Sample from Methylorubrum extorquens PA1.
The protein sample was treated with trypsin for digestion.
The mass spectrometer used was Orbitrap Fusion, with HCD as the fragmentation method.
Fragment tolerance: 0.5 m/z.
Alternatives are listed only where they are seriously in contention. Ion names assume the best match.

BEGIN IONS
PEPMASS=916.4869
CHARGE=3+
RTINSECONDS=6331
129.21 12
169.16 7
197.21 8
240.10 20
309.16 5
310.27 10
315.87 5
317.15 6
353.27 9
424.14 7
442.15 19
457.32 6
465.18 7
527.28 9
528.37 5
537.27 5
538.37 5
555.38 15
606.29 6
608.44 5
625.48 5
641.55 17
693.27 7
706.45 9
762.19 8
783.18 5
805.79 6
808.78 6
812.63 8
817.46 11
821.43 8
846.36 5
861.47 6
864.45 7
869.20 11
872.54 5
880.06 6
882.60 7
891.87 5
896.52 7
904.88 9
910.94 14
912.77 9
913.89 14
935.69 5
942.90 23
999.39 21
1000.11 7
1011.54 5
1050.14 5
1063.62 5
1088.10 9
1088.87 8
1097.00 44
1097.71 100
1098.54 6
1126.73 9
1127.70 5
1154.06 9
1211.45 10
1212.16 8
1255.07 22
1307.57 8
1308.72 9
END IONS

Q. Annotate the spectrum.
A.
m/z 1097.00: y19^2
m/z 942.90: y16^2
m/z 1255.07: y22^2
m/z 999.39: y17^2
m/z 240.10: b2
m/z 442.15: b4
m/z 555.38: b5
m/z 129.21: y1-18
m/z 869.20: y15^2
m/z 310.27: b3-17
m/z 1211.45: y21^2
m/z 1154.06: y20^2
m/z 527.28: a5
m/z 706.45: y6
m/z 1088.10: y19-18^2
m/z 762.19: y13^2 or b20^3
m/z 821.43: y7
m/z 812.63: y14^2
m/z 1307.57: y11
m/z 424.14: b4-18
m/z 864.45: b8
m/z 317.15: y3
m/z 309.16: b3-18
m/z 1011.54: b9
m/z 1063.62: y9
m/z 538.37: b5-17
m/z 537.27: b5-18

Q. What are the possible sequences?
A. (-17.03)-QKSDLPVIFLTSKDEEIDELFGLK
Probability correct: 0.99
Could also be: none

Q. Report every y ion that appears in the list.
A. y3, y6, y7, y9, y11, y14, y15, y16, y17, y19, y20, y21 and y22.